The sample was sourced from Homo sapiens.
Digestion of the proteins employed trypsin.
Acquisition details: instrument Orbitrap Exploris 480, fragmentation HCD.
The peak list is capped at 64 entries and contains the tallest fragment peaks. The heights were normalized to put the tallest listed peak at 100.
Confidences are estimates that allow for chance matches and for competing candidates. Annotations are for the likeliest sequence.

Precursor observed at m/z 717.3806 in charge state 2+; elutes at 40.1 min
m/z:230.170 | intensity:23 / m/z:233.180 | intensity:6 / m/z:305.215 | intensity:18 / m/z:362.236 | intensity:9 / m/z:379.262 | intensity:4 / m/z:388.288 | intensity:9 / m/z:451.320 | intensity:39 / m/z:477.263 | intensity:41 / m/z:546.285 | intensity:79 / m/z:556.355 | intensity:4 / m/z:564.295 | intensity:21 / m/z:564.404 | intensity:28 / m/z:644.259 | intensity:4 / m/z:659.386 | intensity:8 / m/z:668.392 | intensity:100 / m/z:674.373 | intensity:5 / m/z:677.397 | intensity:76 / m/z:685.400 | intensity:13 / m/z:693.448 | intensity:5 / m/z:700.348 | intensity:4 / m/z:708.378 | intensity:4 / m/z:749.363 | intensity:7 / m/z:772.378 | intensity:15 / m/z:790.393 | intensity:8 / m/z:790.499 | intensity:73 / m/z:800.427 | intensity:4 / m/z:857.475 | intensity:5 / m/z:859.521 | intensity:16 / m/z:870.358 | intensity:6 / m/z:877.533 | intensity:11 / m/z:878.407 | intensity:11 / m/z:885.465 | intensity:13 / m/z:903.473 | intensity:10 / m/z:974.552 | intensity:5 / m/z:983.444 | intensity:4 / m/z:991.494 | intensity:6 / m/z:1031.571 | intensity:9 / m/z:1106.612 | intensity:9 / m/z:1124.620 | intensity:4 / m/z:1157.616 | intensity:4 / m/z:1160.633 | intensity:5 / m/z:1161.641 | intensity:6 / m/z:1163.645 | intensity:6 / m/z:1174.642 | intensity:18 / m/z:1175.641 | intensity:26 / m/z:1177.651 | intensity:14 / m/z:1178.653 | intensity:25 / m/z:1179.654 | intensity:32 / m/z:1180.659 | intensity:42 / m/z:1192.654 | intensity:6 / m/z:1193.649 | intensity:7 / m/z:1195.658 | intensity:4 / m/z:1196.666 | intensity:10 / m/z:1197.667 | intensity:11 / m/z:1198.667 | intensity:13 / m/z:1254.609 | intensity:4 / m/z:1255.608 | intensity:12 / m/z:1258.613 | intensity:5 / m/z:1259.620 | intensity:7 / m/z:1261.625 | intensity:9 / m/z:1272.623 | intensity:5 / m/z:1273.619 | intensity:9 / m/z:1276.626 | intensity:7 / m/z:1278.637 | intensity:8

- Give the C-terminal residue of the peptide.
  Lysine, K.

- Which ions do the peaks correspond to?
  tag ion 305.215, b1 362.236, y1 451.320, b2 477.263, b3-H3PO4 546.285, y2 564.404, b3 644.259, p-H3PO4++ 668.392, y3 693.448, p-H2O++ 708.378, b5-H3PO4 772.378, y4 790.499, y5-H3PO4 859.521, b5 870.358, b6-H3PO4 885.465, y6-H3PO4 974.552, b6 983.444

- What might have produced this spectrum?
    (tmtpro)-GDS(ph)PELK(tmtpro) 0.90